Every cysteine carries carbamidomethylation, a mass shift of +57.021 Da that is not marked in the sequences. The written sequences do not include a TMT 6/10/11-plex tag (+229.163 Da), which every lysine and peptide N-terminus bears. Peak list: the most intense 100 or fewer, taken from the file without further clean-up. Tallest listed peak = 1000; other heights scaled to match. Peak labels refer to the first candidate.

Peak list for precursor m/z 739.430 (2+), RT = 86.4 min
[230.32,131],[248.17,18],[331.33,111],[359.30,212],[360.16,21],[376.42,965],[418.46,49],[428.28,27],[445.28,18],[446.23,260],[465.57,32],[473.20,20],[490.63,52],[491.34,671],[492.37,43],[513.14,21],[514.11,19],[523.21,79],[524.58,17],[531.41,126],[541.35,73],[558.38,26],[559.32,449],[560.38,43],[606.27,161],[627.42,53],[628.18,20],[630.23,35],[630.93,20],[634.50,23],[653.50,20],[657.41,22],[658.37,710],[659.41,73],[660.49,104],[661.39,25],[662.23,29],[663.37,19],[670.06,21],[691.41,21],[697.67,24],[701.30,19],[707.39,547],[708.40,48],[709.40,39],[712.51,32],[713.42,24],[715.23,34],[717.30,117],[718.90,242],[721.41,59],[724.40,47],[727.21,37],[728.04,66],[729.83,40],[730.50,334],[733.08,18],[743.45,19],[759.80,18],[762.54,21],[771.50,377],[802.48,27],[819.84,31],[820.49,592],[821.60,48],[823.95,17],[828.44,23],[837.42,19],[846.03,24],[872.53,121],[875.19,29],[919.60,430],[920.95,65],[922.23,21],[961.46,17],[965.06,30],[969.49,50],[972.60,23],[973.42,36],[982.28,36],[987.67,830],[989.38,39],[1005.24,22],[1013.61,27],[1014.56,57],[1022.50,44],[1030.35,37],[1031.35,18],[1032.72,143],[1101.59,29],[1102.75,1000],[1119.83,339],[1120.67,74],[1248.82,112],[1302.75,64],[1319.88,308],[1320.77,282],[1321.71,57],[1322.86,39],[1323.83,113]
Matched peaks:
376.42  y1 +K
491.34  y2 +D
606.27  y3 +N(deam)
707.39  y4 +T
820.49  y5 +I
919.60  y6 +V
1032.72  y7 +I
1119.83  y8 +S
446.23  b2 +ES
559.32  b3 +I
658.37  b4 +V
771.50  b5 +I
872.53  b6 +T
987.67  b7 +N(deam)
1102.75  b8 +D
802.48  y5-H2O
1014.56  y7-H2O
1101.59  y8-H2O
428.28  b2-H2O
541.35  b3-H2O
969.49  b7-H2O
331.33  a1
531.41  a3
359.30  b1 or y1-NH3
730.50  parent-H2O++
492.37  y2 M+1
659.41  b4 M+1
708.40  y4 M+1
821.60  y5 M+1
1120.67  y8 M+1
Match: ESIVITN(deam)DK
Assignment confidence: very strong
Close rivals: none in contention
Modifications: deamidation on N7; Explained intensity: 73%; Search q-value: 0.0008; Species: Paratrimastix pyriformis; Stretches of unproven order: none

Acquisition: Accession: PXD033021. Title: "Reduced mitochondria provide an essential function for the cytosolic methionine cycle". The material is from Paratrimastix pyriformis. Sample conditions: material: cells; tmt channels: differential centrifugation subcellular fractions (LOPIT). Cleaved with trypsin. Acquisition: CID on Orbitrap Fusion. Fragments were measured at unit resolution, so match them within 0.5 m/z.